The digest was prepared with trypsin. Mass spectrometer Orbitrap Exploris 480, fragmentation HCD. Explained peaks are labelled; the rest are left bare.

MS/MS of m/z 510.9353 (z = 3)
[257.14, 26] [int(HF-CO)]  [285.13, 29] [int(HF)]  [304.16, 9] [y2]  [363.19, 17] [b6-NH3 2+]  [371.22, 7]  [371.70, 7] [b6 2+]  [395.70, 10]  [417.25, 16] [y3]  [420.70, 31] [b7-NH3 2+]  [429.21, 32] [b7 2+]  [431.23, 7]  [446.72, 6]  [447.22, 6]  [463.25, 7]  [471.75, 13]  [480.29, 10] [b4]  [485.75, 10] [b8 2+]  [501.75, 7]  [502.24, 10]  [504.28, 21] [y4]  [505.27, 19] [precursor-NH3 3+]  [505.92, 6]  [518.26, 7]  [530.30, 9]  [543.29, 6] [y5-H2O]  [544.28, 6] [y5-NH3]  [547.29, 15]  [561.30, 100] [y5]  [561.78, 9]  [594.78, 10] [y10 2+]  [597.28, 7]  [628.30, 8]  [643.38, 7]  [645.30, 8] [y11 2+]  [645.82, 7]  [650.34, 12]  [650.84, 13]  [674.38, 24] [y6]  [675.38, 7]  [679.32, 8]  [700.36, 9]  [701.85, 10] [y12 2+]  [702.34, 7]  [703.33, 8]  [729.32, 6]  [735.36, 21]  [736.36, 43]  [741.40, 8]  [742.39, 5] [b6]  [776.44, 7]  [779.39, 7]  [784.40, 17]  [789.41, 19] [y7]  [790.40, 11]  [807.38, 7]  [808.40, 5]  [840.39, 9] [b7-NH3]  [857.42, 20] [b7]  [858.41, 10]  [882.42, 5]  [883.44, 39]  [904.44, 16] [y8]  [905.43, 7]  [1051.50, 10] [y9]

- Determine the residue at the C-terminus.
  The residue is arginine (R).

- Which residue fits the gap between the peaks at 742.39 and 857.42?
  The gap amounts to 115.03; the matching residue is aspartate (D) at residue mass 115.03.

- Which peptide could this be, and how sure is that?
  KLTHFDDLGSLER (99%)

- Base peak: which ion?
  The peak at m/z 561.30 belongs to y5, i.e. the last 5 residues (GSLER), charge 1+.

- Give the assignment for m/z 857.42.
  m/z 857.42 represents b7, namely the first 7 residues (KLTHFDD), charge 1+.

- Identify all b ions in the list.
  b4, b6, b7 and b8.

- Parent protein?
  Kinase, pfkB family (MXAN_3720, Q1D617), residues 296 to 308.